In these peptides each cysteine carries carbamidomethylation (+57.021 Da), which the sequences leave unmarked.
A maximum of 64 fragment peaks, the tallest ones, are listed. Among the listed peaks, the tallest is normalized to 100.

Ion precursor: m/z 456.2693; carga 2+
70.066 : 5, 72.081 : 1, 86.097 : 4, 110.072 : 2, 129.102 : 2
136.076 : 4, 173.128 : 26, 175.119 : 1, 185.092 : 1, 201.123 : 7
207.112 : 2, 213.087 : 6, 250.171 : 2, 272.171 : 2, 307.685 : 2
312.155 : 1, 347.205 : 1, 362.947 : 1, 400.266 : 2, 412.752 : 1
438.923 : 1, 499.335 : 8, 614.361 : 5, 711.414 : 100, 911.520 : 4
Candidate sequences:
1. SLPDVKPR - 99%
Chemical formula: C40H70N12O12
Theoretical neutral mass: 910.5236 Da
Share of listed intensity explained: 92%
Bonds covered: 7 of 7
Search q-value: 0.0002
Measured neutral mass: 910.524 Da
What each peak is:
  175.119 y1
  272.171 y2
  400.266 y3
  499.335 y4
  250.171 y4^2+
  614.361 y5
  307.685 y5^2+
  711.414 y6
  412.752 y7^2+
  201.123 b2
  347.205 y6-18^2+
  173.128 a2
  185.092 internal PD-28
  213.087 internal PD
  312.155 internal PDV
  70.066 imm. P
  72.081 imm. V
  86.097 imm. L/I

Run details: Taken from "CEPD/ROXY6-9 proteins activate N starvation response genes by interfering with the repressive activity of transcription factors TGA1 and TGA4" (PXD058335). Organism of origin: Arabidopsis thaliana. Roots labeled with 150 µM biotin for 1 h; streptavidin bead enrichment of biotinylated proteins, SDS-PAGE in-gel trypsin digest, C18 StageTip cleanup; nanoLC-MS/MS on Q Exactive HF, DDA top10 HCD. Conditions of this sample: strain: Col-0; material: root; treatment: biotin 150 µM, 1 h; extract: streptavidin pull-down of biotinylated proteins. Digestion of the proteins employed trypsin. Measured on Q Exactive HF. The peak lists were processed by MaxQuant, which moves fragments of known charge to their 1+ m/z.